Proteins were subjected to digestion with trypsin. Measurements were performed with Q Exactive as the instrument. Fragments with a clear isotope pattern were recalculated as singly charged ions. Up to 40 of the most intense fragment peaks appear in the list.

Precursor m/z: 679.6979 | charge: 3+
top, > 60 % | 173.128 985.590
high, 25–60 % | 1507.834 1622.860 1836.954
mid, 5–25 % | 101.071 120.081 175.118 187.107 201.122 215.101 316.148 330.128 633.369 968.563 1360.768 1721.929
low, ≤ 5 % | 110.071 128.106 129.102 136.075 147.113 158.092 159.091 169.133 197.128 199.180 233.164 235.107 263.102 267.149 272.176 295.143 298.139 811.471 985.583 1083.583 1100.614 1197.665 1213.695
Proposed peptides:
1. TVDVDFFIDPVRPVYVR (99%)
PTMs: none
Molecular formula: C96H145N23O26
Mass error: -0.6 ppm
Matched intensity: 94%
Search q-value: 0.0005
Observed mass: 2036.072 Da
Interpreted peaks:
175.118 y1
633.369 y5
985.590 y8
1100.614 y9
1213.695 y10
1360.768 y11
1507.834 y12
1622.860 y13
1721.929 y14
1836.954 y15
201.122 b2
316.148 b3
158.092 y1-NH3
968.563 y8-NH3
1083.583 y9-NH3
298.139 b3-H2O
173.128 a2
169.133 int PV-CO
187.107 int VD-CO
197.128 int PV
215.101 int VD
235.107 int DF-CO
263.102 int DF
267.149 int FF-CO
295.143 int FF
330.128 int DVD
120.081 imm. F
136.075 imm. Y